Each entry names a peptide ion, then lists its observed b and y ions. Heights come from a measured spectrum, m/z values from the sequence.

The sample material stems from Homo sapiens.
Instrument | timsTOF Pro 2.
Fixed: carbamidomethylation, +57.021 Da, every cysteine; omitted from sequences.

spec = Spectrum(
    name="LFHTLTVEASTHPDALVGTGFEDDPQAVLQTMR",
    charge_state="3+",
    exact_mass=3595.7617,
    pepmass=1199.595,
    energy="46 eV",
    peaks=[(398.219,72.6,"b3"),(407.207,62.4,"y3"),(535.266,63.7,"y4"),(612.350,38.2,"b5"),(648.350,68.2,"y5"),(669.346,62.4,"b12^2+"),(713.398,54.8,"b6"),(747.418,36.9,"y6"),(810.904,52.9,"b15^2+"),(812.466,100.0,"b7"),(916.981,70.7,"b17^2+"),(1199.079,34.4,"y22^2+"),(1200.626,8.3,"b11")]
)

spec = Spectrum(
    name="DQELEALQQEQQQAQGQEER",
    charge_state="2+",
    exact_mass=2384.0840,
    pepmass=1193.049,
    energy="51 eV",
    peaks=[(373.135,59.9,"b3"),(486.219,72.7,"b4"),(615.262,62.9,"b5"),(618.284,67.4,"y5"),(817.380,100.0,"y7"),(945.438,73.5,"y8"),(1073.497,38.6,"y9"),(1201.556,64.4,"y10")]
)

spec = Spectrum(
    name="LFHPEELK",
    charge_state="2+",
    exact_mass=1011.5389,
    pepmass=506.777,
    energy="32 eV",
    peaks=[(260.197,17.9,"y2"),(389.239,15.4,"y3"),(398.219,100.0,"b3"),(518.282,20.1,"y4"),(615.335,32.6,"y5"),(624.314,42.0,"b5"),(752.394,32.3,"y6"),(753.357,41.4,"b6"),(866.441,32.9,"b7")]
)

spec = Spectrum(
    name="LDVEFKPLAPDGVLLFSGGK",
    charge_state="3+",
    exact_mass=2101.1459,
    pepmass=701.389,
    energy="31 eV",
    peaks=[(495.256,51.9,"y5"),(545.301,86.5,"y11^2+"),(608.340,61.5,"y6"),(721.424,54.5,"y7"),(887.991,64.7,"y17^2+"),(937.525,51.9,"y18^2+"),(942.529,35.3,"b8"),(1013.567,100.0,"b9"),(1089.594,62.8,"y11"),(1160.631,59.0,"y12")]
)

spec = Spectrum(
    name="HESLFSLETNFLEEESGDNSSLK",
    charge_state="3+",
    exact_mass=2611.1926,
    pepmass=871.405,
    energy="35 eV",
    peaks=[(347.229,81.0,"y3"),(354.141,26.9,"b3"),(467.225,48.1,"b4"),(468.717,62.9,"y9^2+"),(472.230,21.8,"b8^2+"),(533.238,56.9,"y10^2+"),(548.304,40.7,"y5"),(614.293,22.7,"b5"),(653.309,55.6,"b11^2+"),(654.302,60.2,"y12^2+"),(663.331,80.6,"y6"),(701.325,8.3,"b6"),(709.851,63.4,"b12^2+"),(720.352,100.0,"y7"),(774.372,55.1,"b13^2+"),(784.857,29.2,"y14^2+"),(807.384,38.9,"y8"),(838.894,30.6,"b14^2+"),(903.415,44.9,"b15^2+"),(936.427,38.0,"y9"),(943.452,40.7,"b8"),(946.931,20.8,"b16^2+"),(975.442,28.2,"b17^2+"),(999.961,49.1,"y18^2+"),(1044.500,24.5,"b9"),(1065.469,34.3,"y10"),(1158.543,47.7,"b10"),(1194.512,25.5,"y11"),(1305.611,35.6,"b11"),(1307.596,35.2,"y12"),(1418.695,30.6,"b12"),(1454.665,54.2,"y13"),(1547.738,42.6,"b13")]
)

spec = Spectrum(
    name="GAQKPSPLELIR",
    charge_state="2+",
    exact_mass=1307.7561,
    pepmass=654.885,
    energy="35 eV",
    peaks=[(401.287,19.2,"y3"),(482.272,37.1,"b5"),(530.330,37.1,"y4"),(740.466,36.2,"y6"),(779.441,11.1,"b8"),(827.499,19.5,"y7"),(908.484,16.3,"b9"),(924.551,100.0,"y8"),(1021.568,30.6,"b10"),(1052.646,24.8,"y9")]
)